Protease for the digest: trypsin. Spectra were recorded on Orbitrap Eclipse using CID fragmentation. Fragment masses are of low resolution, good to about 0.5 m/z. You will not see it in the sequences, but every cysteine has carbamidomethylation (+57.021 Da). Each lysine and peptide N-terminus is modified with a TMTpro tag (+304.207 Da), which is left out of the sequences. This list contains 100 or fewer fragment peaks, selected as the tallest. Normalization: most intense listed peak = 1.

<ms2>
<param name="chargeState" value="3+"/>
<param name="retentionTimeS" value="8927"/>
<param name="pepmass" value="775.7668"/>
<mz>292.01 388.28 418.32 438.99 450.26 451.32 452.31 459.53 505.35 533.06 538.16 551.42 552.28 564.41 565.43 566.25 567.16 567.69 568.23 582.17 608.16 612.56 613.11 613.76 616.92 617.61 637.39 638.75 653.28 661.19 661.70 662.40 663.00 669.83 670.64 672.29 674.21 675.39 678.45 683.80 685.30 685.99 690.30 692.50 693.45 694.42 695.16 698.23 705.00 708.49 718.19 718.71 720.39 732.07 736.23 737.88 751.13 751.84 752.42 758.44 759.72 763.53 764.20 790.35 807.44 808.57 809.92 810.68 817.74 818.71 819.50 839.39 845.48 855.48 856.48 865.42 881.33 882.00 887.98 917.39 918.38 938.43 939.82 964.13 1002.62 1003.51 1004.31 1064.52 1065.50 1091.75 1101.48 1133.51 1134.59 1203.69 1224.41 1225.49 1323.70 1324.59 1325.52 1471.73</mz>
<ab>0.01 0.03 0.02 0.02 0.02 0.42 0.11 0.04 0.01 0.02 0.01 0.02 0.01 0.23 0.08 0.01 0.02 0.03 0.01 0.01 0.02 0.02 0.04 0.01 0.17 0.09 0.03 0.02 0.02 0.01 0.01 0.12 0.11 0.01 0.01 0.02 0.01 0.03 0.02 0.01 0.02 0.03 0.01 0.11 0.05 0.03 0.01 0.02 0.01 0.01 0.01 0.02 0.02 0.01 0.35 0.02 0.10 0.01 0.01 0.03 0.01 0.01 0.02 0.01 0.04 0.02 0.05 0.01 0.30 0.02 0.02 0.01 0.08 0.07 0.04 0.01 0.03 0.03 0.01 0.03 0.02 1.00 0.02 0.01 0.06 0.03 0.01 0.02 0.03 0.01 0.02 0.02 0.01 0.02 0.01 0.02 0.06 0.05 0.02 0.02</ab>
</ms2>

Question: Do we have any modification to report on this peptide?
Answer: No.

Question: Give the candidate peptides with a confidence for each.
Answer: {"LSPTDVFCVFYQLK": 0.99}

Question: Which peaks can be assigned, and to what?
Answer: 451.32 [y1], 452.31 [y1 isotope], 564.41 [y2], 565.43 [y2 isotope], 662.40 [b9 2+], 692.50 [y3], 693.45 [y3 isotope], 736.23 [b10 2+], 817.74 [b11 2+], 855.48 [y4], 856.48 [y4 isotope], 917.39 [b6], 938.43 [b13 2+], 1002.62 [y5], 1003.51 [y5 isotope], 1064.52 [b7], 1323.70 [b9], 1324.59 [b9 isotope]

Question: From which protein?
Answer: Proteasome assembly chaperone 1 (Psmg1, Q9JK23), residues 115 to 128.